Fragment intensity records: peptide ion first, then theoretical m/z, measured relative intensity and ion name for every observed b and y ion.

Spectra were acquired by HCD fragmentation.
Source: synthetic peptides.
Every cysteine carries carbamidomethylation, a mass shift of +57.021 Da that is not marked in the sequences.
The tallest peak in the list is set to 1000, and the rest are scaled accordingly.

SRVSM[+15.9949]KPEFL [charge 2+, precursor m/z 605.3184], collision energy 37
mass=132.102, height=451 (y1)
mass=244.140, height=373 (b2)
mass=279.170, height=1000 (y2)
mass=343.209, height=131 (b3)
mass=353.189, height=111 (b6^2)
mass=401.716, height=215 (b7^2)
mass=408.213, height=44 (y3)
mass=430.241, height=276 (b4)
mass=466.237, height=429 (b8^2)
mass=505.266, height=691 (y4)
mass=539.771, height=209 (b9^2)
mass=577.276, height=912 (b5)
mass=633.361, height=127 (y5)
mass=705.371, height=996 (b6)
mass=931.467, height=267 (b8)

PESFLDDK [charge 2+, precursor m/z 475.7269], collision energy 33
mass=147.113, height=740 (y1)
mass=227.103, height=640 (b2)
mass=262.140, height=923 (y2)
mass=314.135, height=218 (b3)
mass=377.167, height=295 (y3)
mass=490.251, height=285 (y4)
mass=637.319, height=220 (y5)
mass=689.314, height=156 (b6)
mass=724.351, height=1000 (y6)
mass=853.394, height=627 (y7)

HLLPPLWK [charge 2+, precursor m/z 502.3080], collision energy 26
mass=147.113, height=160 (y1)
mass=231.147, height=6 (b4^2)
mass=251.150, height=895 (b2)
mass=279.674, height=47 (b5^2)
mass=333.192, height=217 (y2)
mass=364.234, height=321 (b3)
mass=429.255, height=9 (b7^2)
mass=446.276, height=9 (y3)
mass=461.287, height=25 (b4)
mass=543.329, height=60 (y4)
mass=558.340, height=9 (b5)
mass=640.382, height=709 (y5)
mass=671.424, height=319 (b6)
mass=753.466, height=1000 (y6)
mass=857.503, height=195 (b7)
mass=866.550, height=357 (y7)

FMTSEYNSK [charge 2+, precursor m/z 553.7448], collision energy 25
mass=147.113, height=26 (y1)
mass=234.145, height=20 (y2)
mass=279.116, height=279 (b2)
mass=348.188, height=26 (y3)
mass=380.164, height=57 (b3)
mass=414.690, height=42 (y7^2)
mass=480.211, height=28 (y8^2)
mass=511.251, height=76 (y4)
mass=596.238, height=7 (b5)
mass=640.294, height=54 (y5)
mass=727.326, height=232 (y6)
mass=828.373, height=1000 (y7)
mass=959.414, height=104 (y8)

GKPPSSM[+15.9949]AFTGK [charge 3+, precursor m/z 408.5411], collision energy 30
mass=147.113, height=398 (y1)
mass=186.124, height=1000 (b2)
mass=204.134, height=590 (y2)
mass=283.176, height=43 (b3)
mass=305.182, height=629 (y3)
mass=351.168, height=118 (b7^2)
mass=380.229, height=29 (b4)
mass=452.250, height=393 (y4)
mass=467.261, height=100 (b5)
mass=471.223, height=448 (y9^2)
mass=510.745, height=149 (b10^2)
mass=519.750, height=722 (y10^2)
mass=523.287, height=619 (y5)
mass=554.293, height=159 (b6)
mass=670.323, height=128 (y6)
mass=757.355, height=151 (y7)
mass=844.387, height=122 (y8)
mass=941.440, height=223 (y9)

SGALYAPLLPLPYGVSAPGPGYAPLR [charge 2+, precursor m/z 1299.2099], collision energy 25
mass=145.061, height=4 (b2)
mass=175.119, height=32 (y1)
mass=216.098, height=63 (b3)
mass=329.182, height=120 (b4)
mass=385.256, height=161 (y3)
mass=456.293, height=76 (y4)
mass=492.245, height=233 (b5)
mass=563.282, height=852 (b6)
mass=619.356, height=9 (y5)
mass=660.335, height=76 (b7)
mass=676.378, height=41 (y6)
mass=751.394, height=40 (y15^2)
mass=773.419, height=395 (b8)
mass=773.430, height=395 (y7)
mass=830.452, height=14 (y8)
mass=856.462, height=149 (y17^2)
mass=886.503, height=1000 (b9)
mass=913.004, height=43 (y18^2)
mass=927.505, height=366 (y9)
mass=983.556, height=31 (b10)
mass=998.542, height=59 (y10)
mass=1018.072, height=496 (y20^2)
mass=1053.591, height=151 (y21^2)
mass=1085.574, height=117 (y11)
mass=1096.640, height=117 (b11)
mass=1135.123, height=12 (y22^2)
mass=1184.642, height=15 (y12)
mass=1191.665, height=6 (y23^2)
mass=1241.664, height=51 (y13)
mass=1356.756, height=16 (b13)
mass=1404.727, height=8 (y14)
mass=1501.780, height=280 (y15)
mass=1512.846, height=25 (b15)
mass=1599.878, height=6 (b16)
mass=1614.864, height=20 (y16)
mass=1670.915, height=40 (b17)
mass=1711.917, height=828 (y17)
mass=1824.990, height=63 (b19)
mass=1825.001, height=63 (y18)
mass=1938.085, height=9 (y19)

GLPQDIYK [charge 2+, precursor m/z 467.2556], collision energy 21
mass=147.113, height=6 (y1)
mass=171.113, height=80 (b2)
mass=310.176, height=5 (y2)
mass=382.203, height=1000 (y6^2)
mass=423.260, height=4 (y3)
mass=438.745, height=2 (y7^2)
mass=538.287, height=8 (y4)
mass=624.335, height=2 (b6)
mass=666.346, height=11 (y5)
mass=763.398, height=365 (y6)
mass=787.398, height=2 (b7)

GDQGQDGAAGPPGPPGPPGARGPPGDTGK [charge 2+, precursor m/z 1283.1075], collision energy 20
mass=305.182, height=94 (y3)
mass=671.336, height=21 (y7)
mass=728.357, height=26 (y8)
mass=800.317, height=58 (b9)
mass=854.942, height=36 (y19^2)
mass=857.338, height=56 (b10)
mass=883.453, height=41 (y20^2)
mass=918.971, height=54 (y21^2)
mass=983.000, height=1000 (y23^2)
mass=1040.514, height=41 (y24^2)
mass=1108.465, height=33 (b13)
mass=1131.020, height=614 (b26^2)
mass=1133.054, height=51 (y26^2)
mass=1181.544, height=38 (b27^2)
mass=1197.083, height=745 (y27^2)
mass=1206.623, height=24 (y13)
mass=1359.592, height=20 (b16)
mass=1457.750, height=40 (y16)
mass=1708.877, height=64 (y19)
mass=1765.898, height=53 (y20)
mass=1836.935, height=29 (y21)

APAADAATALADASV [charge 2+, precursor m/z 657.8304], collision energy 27
mass=118.086, height=166 (y1)
mass=169.097, height=51 (b2)
mass=205.118, height=1000 (y2)
mass=240.134, height=108 (b3)
mass=276.155, height=92 (y3)
mass=311.171, height=53 (b4)
mass=391.182, height=57 (y4)
mass=426.198, height=144 (b5)
mass=462.219, height=75 (y5)
mass=497.235, height=172 (b6)
mass=568.273, height=183 (b7)
mass=575.304, height=41 (y6)
mass=669.320, height=214 (b8)
mass=740.357, height=638 (b9)
mass=853.441, height=521 (b10)
mass=924.479, height=166 (b11)
mass=1039.505, height=466 (b12)
mass=1110.543, height=151 (b13)

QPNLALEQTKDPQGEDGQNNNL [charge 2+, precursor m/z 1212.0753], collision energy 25
mass=453.246, height=136 (b4)
mass=637.367, height=215 (b6)
mass=659.311, height=181 (y6)
mass=766.409, height=135 (b7)
mass=774.338, height=134 (y7)
mass=960.402, height=283 (y9)
mass=1089.506, height=128 (b20^2)
mass=1146.528, height=130 (b21^2)
mass=1185.513, height=1000 (y11)
mass=1238.638, height=330 (b11)
mass=1300.540, height=179 (y12)
mass=1428.635, height=239 (y13)
mass=1529.683, height=131 (y14)
mass=1657.741, height=182 (y15)

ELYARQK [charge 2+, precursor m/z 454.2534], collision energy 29
mass=147.113, height=271 (y1)
mass=243.134, height=87 (b2)
mass=333.190, height=153 (y5^2)
mass=381.201, height=138 (b6^2)
mass=389.732, height=145 (y6^2)
mass=502.310, height=429 (y4)
mass=665.373, height=1000 (y5)

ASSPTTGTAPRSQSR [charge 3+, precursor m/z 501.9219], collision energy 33
mass=159.076, height=57 (b2)
mass=175.119, height=31 (y1)
mass=365.701, height=23 (y6^2)
mass=401.220, height=33 (y7^2)
mass=451.744, height=51 (y8^2)
mass=480.254, height=333 (y9^2)
mass=530.778, height=584 (y10^2)
mass=581.302, height=658 (y11^2)
mass=621.807, height=27 (b13^2)
mass=629.829, height=1000 (y12^2)
mass=673.345, height=367 (y13^2)
mass=716.861, height=107 (y14^2)

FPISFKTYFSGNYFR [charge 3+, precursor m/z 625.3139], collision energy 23
mass=175.119, height=23 (y1)
mass=245.128, height=361 (b2)
mass=322.187, height=47 (y2)
mass=358.213, height=138 (b3)
mass=372.177, height=52 (y6^2)
mass=445.245, height=48 (b4)
mass=445.711, height=58 (y7^2)
mass=485.251, height=47 (y3)
mass=492.763, height=89 (b8^2)
mass=566.297, height=74 (b9^2)
mass=592.313, height=18 (b5)
mass=599.294, height=76 (y4)
mass=609.813, height=24 (b10^2)
mass=641.814, height=70 (y10^2)
mass=656.315, height=243 (y5)
mass=715.349, height=114 (y11^2)
mass=720.408, height=60 (b6)
mass=743.347, height=391 (y6)
mass=758.865, height=839 (y12^2)
mass=815.407, height=1000 (y13^2)
mass=821.456, height=20 (b7)
mass=863.933, height=340 (y14^2)
mass=890.416, height=194 (y7)
mass=984.519, height=45 (b8)
mass=1053.479, height=50 (y8)
mass=1131.587, height=16 (b9)
mass=1154.526, height=59 (y9)